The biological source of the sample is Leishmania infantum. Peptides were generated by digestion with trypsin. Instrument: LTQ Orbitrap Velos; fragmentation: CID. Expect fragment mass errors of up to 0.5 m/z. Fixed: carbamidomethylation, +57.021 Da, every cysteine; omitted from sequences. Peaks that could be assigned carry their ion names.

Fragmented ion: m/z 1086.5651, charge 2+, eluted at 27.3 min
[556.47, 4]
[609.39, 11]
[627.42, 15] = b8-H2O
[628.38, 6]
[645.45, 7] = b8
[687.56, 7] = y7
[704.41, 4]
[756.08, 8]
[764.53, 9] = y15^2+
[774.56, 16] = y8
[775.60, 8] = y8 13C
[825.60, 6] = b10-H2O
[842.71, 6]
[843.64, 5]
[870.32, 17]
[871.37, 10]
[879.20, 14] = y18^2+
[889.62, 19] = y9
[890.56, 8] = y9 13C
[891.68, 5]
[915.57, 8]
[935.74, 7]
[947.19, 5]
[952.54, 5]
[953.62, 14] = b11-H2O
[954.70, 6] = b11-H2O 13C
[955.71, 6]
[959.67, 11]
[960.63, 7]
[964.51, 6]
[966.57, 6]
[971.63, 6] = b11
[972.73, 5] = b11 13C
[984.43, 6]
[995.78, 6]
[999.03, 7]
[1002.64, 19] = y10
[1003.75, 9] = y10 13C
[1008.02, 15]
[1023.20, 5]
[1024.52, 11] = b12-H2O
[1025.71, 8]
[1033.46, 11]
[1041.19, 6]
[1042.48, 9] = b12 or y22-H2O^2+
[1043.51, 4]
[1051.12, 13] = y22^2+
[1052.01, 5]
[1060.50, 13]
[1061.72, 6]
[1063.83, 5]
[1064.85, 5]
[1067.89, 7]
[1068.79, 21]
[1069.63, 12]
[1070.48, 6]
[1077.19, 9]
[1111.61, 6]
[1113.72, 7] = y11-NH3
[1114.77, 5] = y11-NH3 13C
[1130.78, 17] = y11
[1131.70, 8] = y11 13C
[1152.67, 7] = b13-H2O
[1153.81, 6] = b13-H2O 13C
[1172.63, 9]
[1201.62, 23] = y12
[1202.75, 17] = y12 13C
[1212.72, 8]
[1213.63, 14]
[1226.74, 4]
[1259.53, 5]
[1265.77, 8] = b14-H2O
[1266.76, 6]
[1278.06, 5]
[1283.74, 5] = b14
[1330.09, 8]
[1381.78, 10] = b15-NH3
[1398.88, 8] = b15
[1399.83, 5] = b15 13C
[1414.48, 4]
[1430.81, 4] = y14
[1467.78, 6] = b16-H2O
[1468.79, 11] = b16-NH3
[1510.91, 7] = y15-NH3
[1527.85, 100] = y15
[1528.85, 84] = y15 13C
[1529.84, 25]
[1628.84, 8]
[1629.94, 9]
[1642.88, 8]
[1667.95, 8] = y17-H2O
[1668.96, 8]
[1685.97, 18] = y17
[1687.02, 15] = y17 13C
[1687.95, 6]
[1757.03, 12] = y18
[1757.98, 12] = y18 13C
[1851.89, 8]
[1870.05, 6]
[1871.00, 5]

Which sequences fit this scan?
* ASSGIAGTPTQAQIDSGVLDGVK - high, 99%

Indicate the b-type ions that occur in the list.
b8, b11, b14 and b15.